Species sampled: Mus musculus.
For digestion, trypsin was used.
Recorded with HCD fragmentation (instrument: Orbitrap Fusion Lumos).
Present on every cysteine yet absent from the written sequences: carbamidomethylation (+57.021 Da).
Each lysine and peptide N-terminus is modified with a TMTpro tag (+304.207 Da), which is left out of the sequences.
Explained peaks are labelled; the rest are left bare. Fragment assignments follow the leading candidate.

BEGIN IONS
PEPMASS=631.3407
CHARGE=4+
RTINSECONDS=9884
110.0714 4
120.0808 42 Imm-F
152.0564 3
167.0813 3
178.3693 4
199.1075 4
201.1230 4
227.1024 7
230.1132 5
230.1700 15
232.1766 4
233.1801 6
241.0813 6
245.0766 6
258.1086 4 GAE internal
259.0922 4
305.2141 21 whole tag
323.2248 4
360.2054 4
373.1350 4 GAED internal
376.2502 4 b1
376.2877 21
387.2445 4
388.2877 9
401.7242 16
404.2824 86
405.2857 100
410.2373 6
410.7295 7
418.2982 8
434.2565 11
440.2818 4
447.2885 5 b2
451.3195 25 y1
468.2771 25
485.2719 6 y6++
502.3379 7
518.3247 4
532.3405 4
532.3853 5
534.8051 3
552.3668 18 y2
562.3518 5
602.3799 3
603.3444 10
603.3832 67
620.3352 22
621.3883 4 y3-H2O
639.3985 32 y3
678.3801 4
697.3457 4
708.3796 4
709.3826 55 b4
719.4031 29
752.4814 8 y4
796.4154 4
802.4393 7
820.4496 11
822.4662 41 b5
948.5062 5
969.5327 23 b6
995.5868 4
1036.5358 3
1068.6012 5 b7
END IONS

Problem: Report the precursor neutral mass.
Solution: 2521.334 Da, from (m/z − 1.00728) × 4.

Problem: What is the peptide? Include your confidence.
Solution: AAFDIFVLGAEDGCISTK (secure, 99%)

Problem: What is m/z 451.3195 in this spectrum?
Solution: The ion at m/z 451.3195 is y1, corresponding to the last residue (K), charge 1+.

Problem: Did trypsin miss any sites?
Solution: No, none.